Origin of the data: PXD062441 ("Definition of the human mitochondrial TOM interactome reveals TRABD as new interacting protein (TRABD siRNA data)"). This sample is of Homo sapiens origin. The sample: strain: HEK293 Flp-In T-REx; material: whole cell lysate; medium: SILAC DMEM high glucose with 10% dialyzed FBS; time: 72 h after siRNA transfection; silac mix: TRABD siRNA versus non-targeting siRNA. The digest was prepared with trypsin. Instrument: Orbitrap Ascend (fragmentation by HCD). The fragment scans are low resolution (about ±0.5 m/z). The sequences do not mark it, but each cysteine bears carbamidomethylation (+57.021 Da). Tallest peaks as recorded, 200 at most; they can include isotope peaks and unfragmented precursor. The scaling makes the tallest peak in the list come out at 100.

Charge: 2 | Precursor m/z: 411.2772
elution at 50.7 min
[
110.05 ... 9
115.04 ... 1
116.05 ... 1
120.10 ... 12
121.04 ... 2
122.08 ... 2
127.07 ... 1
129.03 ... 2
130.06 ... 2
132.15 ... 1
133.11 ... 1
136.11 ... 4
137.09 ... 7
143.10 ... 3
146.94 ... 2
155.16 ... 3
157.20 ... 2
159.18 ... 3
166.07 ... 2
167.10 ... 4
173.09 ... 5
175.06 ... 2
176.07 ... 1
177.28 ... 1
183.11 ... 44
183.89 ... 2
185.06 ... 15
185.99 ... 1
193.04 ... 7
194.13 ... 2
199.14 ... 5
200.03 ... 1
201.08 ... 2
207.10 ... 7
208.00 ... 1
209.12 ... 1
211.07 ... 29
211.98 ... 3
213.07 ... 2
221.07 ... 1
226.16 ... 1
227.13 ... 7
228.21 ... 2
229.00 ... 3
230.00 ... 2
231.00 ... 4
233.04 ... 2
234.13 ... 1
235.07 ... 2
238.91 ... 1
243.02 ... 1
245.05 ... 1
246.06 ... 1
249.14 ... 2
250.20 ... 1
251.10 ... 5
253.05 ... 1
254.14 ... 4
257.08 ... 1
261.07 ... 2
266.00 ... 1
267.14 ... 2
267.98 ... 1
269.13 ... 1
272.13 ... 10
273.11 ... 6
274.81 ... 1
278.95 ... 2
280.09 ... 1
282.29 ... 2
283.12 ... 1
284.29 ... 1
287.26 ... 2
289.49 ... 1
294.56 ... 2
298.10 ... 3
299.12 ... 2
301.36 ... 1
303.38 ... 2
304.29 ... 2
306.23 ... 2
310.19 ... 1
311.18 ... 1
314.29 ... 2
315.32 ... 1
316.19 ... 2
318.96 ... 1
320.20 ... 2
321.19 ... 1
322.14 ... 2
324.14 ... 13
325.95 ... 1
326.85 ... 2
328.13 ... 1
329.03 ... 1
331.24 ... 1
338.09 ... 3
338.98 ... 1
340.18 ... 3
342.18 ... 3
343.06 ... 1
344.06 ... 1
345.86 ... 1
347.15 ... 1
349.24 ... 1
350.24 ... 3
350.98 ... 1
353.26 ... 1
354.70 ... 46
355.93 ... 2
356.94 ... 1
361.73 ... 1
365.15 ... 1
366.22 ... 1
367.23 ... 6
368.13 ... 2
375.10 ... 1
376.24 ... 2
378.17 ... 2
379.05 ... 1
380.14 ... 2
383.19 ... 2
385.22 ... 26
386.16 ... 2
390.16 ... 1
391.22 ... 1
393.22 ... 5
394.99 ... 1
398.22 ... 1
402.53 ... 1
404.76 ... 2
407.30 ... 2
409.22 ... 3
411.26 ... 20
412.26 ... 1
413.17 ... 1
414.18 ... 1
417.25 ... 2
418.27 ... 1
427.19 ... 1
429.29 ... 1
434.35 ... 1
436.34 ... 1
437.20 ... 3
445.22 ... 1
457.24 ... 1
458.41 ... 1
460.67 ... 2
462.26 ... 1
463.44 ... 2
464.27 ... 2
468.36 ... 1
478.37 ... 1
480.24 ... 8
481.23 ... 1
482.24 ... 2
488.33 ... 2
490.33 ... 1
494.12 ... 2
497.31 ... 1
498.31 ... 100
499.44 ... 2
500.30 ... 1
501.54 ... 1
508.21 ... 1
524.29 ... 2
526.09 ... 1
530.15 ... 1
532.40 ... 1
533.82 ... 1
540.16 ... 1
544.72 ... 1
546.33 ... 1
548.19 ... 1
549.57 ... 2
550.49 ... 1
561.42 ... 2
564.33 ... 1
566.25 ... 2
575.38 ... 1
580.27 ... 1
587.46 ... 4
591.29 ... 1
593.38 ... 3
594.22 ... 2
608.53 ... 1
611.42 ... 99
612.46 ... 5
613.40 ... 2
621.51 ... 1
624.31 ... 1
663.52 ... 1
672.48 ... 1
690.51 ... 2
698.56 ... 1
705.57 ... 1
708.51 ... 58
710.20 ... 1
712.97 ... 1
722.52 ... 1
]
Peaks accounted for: 185.06 y1 +R[Label:13C(6)15N(4)] | 272.13 y2 +S | 385.22 y3 +L | 498.31 y4 +L | 611.42 y5 +L | 708.51 y6 +P | 354.70 y6^2+ | 211.07 b2 +LP | 324.14 b3 +L | 437.20 b4 +L | 167.10 y1-18 | 254.14 y2-18 | 367.23 y3-18 | 480.24 y4-18 | 593.38 y5-18 | 690.51 y6-18 | 193.04 b2-18 | 183.11 a2 | 386.16 y3 iso1 | 481.23 y4-18 iso1 | 499.44 y4 iso1 | 612.46 y5 iso1
Peptide matches:
1. LPLLLSR[Label:13C(6)15N(4)] | confident, 99%
Mods: a heavy SILAC label on R7
Formula: C32[13C]6H70N6[15N]4O9
Mass error: -1.4 ppm
Intensity explained: 59%